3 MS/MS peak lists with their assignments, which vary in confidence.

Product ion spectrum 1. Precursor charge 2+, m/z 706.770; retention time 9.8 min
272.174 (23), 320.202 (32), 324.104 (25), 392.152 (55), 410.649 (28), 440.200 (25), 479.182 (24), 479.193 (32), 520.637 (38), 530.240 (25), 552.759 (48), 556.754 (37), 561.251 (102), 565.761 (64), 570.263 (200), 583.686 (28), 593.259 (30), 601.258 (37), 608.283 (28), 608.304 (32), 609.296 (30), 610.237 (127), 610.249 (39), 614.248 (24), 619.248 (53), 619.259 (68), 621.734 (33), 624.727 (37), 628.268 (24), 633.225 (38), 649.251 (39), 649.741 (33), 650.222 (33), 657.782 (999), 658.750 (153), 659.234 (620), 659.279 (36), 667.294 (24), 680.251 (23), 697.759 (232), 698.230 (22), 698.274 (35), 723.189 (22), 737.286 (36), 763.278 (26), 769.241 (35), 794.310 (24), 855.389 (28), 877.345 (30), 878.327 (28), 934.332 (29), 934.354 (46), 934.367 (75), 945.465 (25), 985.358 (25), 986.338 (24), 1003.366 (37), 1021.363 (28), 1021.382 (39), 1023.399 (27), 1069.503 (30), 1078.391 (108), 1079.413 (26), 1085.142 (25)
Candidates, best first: {"GGGYGSGGGSGGY[+79.9663]GSR": 0.55, "GGGYGSGGGSGGYGS[+79.9663]R": 0.10, "anything else": 0.35}
Same sequence; the site is what is uncertain.
Assigned peaks, assuming the first: 392.152 [b5]; 410.649 [y8(2+)]; 479.193 [b6]; 649.741 [y14(2+)]; 657.782 [precursor-H3PO4(2+)]; 697.759 [precursor-H2O(2+)]; 737.286 [b10]; 763.278 [y7]; 794.310 [b11]; 934.332 [y10]; 1003.366 [y11-H2O]; 1021.382 [y11]; 1078.391 [y12]

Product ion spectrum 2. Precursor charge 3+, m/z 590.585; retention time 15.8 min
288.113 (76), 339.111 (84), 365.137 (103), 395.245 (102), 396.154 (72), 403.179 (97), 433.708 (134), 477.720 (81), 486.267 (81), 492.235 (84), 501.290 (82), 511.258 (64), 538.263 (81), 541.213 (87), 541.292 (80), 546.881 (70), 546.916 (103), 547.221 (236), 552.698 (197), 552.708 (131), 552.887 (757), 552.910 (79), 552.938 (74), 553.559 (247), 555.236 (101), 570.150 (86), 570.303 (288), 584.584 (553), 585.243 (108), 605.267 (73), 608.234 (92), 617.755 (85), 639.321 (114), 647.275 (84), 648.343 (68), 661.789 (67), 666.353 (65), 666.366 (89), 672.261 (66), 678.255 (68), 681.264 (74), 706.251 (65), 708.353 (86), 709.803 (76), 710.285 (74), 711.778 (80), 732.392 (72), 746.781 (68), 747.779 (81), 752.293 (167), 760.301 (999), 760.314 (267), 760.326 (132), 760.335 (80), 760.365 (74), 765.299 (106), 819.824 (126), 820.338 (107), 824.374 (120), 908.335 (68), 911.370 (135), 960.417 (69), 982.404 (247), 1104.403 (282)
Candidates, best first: not identified

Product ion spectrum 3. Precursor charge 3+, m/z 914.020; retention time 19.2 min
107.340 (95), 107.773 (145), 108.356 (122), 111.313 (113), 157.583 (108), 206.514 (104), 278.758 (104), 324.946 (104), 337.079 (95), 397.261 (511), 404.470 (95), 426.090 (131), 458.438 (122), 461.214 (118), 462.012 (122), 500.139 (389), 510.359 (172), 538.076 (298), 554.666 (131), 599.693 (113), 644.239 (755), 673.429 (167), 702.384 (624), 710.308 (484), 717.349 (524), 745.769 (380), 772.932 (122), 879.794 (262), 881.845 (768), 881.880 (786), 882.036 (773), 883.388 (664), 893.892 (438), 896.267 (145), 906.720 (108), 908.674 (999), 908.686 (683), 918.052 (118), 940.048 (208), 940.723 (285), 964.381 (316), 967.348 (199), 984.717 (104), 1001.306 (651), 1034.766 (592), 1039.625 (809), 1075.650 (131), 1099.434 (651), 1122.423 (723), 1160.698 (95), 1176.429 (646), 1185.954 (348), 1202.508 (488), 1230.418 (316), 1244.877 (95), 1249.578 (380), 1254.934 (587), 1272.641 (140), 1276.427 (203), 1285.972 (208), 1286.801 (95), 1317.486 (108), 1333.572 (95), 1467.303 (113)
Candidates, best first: {"GRSTDEY[+79.9663]SEADEEEEEEEGKPSR via the M+2 peak": 0.40, "PSGETAADSM[+15.9949]IPEEEDDEDDEDGGGR via the M+1 peak": 0.05, "anything else": 0.55}
Assigned peaks, assuming the first: 881.880 [y15(2+)]; 1176.429 [b10]

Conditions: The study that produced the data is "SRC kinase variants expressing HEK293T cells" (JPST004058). This sample is of Homo sapiens origin. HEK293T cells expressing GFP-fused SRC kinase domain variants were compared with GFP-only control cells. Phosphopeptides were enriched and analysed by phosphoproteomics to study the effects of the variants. Sample conditions: strain: HEK293T; material: cell lysate; extract: TiO2 phosphopeptide enrichment. Proteolysis: trypsin.